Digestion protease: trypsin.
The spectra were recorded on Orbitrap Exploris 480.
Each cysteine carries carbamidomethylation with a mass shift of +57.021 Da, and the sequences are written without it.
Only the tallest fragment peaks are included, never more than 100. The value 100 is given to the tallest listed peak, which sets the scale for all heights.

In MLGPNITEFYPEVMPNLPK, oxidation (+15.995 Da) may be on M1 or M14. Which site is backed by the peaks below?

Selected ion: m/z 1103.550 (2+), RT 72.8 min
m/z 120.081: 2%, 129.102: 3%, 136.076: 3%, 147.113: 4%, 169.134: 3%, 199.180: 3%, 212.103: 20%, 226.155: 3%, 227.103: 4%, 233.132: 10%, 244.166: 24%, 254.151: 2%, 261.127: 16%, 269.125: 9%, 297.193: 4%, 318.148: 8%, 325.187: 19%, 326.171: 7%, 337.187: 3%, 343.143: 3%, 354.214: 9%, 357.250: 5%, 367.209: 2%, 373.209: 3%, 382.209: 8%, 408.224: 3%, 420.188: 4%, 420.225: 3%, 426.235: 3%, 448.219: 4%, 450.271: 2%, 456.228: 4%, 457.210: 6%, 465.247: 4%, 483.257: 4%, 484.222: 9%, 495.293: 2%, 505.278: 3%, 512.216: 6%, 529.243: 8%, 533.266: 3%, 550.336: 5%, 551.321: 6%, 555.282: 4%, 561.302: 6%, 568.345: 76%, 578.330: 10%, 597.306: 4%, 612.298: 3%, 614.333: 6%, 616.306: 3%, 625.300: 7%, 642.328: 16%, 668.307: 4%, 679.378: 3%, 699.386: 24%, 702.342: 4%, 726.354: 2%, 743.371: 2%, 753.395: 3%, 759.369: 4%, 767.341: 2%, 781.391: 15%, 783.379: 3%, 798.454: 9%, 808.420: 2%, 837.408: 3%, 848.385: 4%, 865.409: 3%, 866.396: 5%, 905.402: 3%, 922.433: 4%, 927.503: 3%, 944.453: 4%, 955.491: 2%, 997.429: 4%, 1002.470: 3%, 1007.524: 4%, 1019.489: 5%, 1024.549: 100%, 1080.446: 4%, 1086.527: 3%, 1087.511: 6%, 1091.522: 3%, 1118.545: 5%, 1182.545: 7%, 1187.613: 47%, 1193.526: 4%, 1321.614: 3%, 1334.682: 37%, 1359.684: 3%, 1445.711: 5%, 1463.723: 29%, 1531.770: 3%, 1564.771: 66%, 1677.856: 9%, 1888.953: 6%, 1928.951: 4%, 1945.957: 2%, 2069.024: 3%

M(+15.99)LGPNITEFYPEVMPNLPK, modified at M1. Ion evidence (y9 at 1024.549, y10 at 1187.613 and y13 at 1564.771) fits M1, not M14.

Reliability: 99%
Annotation:
120.08	imm. F
129.10	y1-H2O
136.08	imm. Y
147.11	y1
212.10	int(PN)
226.16	y2-H2O
227.10	int(PE)
233.13	a2
244.17	y2
254.15	b3-CH4SO
261.13	b2
269.13	int(GPN)
318.15	b3
325.19	int(PNI)
326.17	int(PEV)
343.14	int(MPN)
357.25	y3
382.21	int(LGPN)
426.24	int(PNIT)
456.23	int(MPNL)
457.21	int(PEVM)
465.25	b5-CH4SO
512.22	b5-NH3
529.24	b5
551.32	y5-NH3
555.28	int(PNITE)
568.35	y5
578.33	b6-CH4SO
614.33	a6
625.30	b6-NH3
642.33	b6
668.31	int(PEVMPN)
679.38	b7-CH4SO
699.39	y6
702.34	int(PNITEF)
726.35	b7-NH3
743.37	b7
798.45	y7
808.42	b8-CH4SO
927.50	y8
955.49	b9-CH4SO
1007.52	y9-NH3
1019.49	b9
1024.55	y9
1118.55	b10-CH4SO
1182.55	b10
1187.61	y10
1334.68	y11
1445.71	y12-H2O
1463.72	y12
1564.77	y13
1677.86	y14
1888.95	y16
1928.95	y17-NH3
1945.96	y17